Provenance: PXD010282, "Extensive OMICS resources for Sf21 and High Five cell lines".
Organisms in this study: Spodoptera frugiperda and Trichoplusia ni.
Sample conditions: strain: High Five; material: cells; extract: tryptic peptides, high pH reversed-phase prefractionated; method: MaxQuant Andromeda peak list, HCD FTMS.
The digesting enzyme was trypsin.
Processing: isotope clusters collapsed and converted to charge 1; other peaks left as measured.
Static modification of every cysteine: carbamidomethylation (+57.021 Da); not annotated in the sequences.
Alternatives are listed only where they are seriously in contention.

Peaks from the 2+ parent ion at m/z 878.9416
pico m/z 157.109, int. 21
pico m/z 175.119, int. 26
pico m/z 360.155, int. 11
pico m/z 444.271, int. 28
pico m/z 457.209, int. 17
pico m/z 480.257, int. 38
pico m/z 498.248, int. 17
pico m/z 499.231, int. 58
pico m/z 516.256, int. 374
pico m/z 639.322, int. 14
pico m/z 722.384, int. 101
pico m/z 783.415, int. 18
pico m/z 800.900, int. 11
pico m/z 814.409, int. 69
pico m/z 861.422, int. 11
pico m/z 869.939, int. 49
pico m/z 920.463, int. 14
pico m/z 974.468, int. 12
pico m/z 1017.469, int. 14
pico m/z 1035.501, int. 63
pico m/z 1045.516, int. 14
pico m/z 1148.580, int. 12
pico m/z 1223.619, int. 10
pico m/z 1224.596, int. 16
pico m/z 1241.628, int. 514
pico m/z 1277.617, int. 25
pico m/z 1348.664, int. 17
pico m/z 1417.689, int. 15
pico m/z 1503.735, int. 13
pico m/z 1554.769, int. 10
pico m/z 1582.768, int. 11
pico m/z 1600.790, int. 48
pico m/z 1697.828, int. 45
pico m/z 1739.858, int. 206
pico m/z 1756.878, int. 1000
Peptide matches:
1. RPFDPVAHDLEASFR, 0.99
PTMs: none | Chemical formula: C79H117N23O23 | Calculated mass: 1755.8693 Da | Error: -0.4 ppm | Explained intensity: 87% | Cleavages seen: 10 of 14 | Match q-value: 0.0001 | Neutral mass: 1755.869 Da | Residues the ladder does not order: F3-D4, P5-V6, H8-D9, S13-F14
Annotated peaks: 157.11: y1-H2O | 175.12: y1 | 360.16: int(PFD) | 457.21: int(PFDP) | 480.26: y4 | 498.25: b4-H2O | 499.23: b4-NH3 | 516.26: b4 | 639.32: b11++ | 722.38: y6 | 783.42: b7 | 800.90: y14++ | 869.94: precursor-H2O++ | 974.47: y8 | 1035.50: b9 | 1045.52: y9 | 1148.58: b10 | 1223.62: y11-H2O | 1224.60: y11-NH3 | 1241.63: y11 | 1277.62: b11 | 1348.66: b12 | 1417.69: b13-H2O | 1503.74: y13 | 1554.77: a14 | 1582.77: b14 | 1600.79: y14 | 1756.88: precursor